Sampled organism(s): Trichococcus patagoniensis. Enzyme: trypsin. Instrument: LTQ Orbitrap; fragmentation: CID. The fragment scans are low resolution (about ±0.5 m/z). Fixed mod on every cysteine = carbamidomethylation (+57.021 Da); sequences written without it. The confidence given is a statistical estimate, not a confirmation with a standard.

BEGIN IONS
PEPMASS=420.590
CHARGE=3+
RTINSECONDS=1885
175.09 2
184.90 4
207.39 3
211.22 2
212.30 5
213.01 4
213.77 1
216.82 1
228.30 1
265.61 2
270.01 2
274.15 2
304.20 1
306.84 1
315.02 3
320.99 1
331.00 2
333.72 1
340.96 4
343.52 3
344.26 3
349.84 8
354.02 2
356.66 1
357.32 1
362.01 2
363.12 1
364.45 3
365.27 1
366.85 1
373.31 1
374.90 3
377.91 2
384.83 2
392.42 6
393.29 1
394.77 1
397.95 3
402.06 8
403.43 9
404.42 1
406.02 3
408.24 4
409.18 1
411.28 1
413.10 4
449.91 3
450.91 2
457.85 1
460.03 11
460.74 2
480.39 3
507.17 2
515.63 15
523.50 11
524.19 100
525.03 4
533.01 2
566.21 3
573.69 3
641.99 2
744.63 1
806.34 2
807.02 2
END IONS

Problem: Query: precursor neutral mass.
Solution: The m/z less the proton mass (1.00728), all multiplied by 3, is 1258.748 Da.

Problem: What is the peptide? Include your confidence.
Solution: LVQIFENIKR - 0.98

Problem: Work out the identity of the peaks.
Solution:
| m/z | ion |
|---|---|
| 349.84 | y(8)+++ |
| 403.43 | y(6)++ |
| 460.03 | y(7)++ |
| 515.63 | y(8)-H2O++ or y(8)-NH3++ |
| 524.19 | y(8)++ |
| 806.34 | y(6) |

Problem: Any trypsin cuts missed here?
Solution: 1: after K9.

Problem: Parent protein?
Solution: Cell division protein FtsA (ftsA, A0A2T5IR26), residues 314 to 323.